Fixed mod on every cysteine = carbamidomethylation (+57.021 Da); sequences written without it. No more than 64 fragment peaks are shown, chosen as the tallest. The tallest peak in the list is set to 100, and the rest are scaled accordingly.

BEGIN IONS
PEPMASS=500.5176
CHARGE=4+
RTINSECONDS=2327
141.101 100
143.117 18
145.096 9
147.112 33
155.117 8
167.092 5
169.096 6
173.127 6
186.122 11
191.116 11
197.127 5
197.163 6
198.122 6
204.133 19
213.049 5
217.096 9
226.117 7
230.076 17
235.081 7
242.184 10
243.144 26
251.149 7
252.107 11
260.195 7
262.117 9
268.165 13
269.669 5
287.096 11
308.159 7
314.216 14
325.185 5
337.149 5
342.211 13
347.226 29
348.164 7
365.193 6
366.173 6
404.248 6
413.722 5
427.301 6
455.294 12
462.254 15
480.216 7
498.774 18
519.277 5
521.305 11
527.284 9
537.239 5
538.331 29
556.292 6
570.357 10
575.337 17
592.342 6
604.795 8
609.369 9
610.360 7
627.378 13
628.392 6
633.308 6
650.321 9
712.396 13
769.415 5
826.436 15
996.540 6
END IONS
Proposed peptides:
#1 K[Glutaryl]VITAFNDGLNHLDSLK, fairly confident, 85%
Mods: glutarylation on K1; Chemical formula: C89H143N23O29; Theoretical neutral mass: 1998.0422 Da; Precursor error: -0.5 ppm; Explained intensity: 28%; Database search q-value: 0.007; Neutral mass: 1998.041 Da
Peak identities:
147.112: y1
242.184: y2-H2O
260.195: y2
287.096: internal NDG
347.226: y3
365.193: internal LNH
366.173: internal HLD
413.722: y7++
462.254: y4
480.216: internal NHLD
498.774: y9++
556.292: y10++
575.337: y5
604.795: y11-NH3++
712.396: y6
826.436: y7
996.540: y9

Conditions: Experimental condition: genotype: wild type. The proteins were cleaved with trypsin. The fragmentation method was HCD.